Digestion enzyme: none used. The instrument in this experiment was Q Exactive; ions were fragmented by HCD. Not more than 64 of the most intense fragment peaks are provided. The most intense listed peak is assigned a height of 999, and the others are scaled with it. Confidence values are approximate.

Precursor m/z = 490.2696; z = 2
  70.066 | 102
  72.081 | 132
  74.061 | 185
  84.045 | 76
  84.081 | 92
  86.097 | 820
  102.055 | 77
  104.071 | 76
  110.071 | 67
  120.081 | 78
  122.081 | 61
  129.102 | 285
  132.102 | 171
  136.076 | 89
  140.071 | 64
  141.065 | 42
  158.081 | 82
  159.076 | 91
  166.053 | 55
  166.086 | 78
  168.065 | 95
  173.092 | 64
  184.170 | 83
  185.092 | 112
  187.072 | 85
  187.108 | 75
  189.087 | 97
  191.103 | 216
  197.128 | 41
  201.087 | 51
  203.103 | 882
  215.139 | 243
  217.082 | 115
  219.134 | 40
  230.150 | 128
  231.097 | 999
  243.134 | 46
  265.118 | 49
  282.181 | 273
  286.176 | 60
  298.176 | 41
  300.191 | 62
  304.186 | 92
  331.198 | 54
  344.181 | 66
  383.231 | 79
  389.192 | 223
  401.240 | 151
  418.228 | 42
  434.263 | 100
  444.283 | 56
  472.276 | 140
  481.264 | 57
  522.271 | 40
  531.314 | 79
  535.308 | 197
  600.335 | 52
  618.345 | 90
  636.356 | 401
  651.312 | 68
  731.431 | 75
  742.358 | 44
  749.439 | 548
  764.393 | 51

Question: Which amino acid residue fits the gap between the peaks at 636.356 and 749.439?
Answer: Gap: 113.083 | Match: leucine or isoleucine (L/I) | Residue mass: 113.084

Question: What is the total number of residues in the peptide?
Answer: Residues: 9.

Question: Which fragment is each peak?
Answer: 74.061 [a1], 84.045 [E-H2O immonium], 84.081 [K-NH3 immonium], 86.097 [L/I immonium], 102.055 [E immonium], 132.102 [y1], 197.128 [internal LT-H2O], 203.103 [a2], 215.139 [internal LT], 219.134 [y2], 230.150 [internal TK], 231.097 [b2], 243.134 [internal EL], 331.198 [internal TTK], 344.181 [b3], 418.228 [internal TTKS], 434.263 [y4], 444.283 [internal LTTK], 481.264 [precursor-H2O++], 535.308 [y5], 618.345 [y6-H2O], 636.356 [y6], 731.431 [y7-H2O], 749.439 [y7]

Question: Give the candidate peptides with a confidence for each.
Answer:
- TELTTKSSL [99%]